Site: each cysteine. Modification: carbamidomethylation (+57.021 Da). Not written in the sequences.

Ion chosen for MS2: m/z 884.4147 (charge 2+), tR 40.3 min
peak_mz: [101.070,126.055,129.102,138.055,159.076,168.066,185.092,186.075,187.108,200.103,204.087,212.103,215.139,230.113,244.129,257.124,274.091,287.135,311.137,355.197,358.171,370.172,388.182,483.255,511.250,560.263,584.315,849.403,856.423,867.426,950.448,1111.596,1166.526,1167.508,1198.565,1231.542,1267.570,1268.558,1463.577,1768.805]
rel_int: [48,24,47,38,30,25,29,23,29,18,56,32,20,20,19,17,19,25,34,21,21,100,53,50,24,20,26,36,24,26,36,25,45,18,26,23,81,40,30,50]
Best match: SAQTITSETTSTTTTTH, probability 0.99
Modifications: none
Molecular formula: C70H118N20O33
Calculated mass: 1766.8170 Da
Intensity explained: 51%
Cleavages seen: 10 of 16
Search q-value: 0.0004
Species: Mus musculus
Measured neutral mass: 1766.815 Da
Order taken from the database: S1-A2, S7-E8, T10-T12, T16-H17
Annotation: 257.124 -> y2; 358.171 -> y3; 560.263 -> y5; 849.403 -> y8; 950.448 -> y9; 1166.526 -> y11; 1267.570 -> y12; 159.076 -> b2; 287.135 -> b3; 388.182 -> b4; 370.172 -> b4-H2O; 483.255 -> b5-H2O; 584.315 -> b6-H2O; 200.103 -> internal-AQ; 212.103 -> internal-QT-H2O; 215.139 -> internal-TI; 230.113 -> internal-QT; 101.070 -> immonium Q

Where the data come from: This sample is of Mus musculus origin. The peptides went into the measurement without being digested by a protease. The mass spectrometer was Q Exactive.